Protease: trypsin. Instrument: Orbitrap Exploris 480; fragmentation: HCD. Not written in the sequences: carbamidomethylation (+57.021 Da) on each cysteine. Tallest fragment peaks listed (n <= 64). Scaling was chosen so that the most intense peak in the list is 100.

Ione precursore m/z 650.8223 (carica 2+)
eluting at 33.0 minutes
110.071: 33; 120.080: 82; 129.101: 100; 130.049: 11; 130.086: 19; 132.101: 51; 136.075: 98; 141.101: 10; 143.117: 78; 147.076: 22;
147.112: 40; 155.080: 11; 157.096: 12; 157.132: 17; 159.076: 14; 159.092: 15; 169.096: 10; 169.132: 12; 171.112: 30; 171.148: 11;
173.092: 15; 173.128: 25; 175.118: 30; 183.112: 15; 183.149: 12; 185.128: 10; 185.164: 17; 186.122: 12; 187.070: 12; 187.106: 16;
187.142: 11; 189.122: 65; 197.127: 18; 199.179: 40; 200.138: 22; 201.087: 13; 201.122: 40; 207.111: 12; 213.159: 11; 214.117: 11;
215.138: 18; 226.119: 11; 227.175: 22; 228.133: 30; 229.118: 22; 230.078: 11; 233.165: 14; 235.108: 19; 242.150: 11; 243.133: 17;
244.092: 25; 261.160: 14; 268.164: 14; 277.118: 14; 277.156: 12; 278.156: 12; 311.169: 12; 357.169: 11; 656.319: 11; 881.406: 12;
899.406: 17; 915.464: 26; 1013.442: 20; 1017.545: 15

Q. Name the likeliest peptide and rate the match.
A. LLDQGEAGDNVGL
Reliability: 0.99

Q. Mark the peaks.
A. y(1) 132.101 | y(2) 189.122 | b(2) 227.175 | b(6) 656.319 | b(9) 899.406 | b(10) 1013.442 | y(2)-H2O 171.112 | b(9)-H2O 881.406 | a(2) 199.179

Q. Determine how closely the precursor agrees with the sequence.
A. m/z calculated: 650.8226. Resulting error: -0.5 ppm.

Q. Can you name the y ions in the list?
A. y1 and y2.

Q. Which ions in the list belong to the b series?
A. b2, b6, b9 and b10.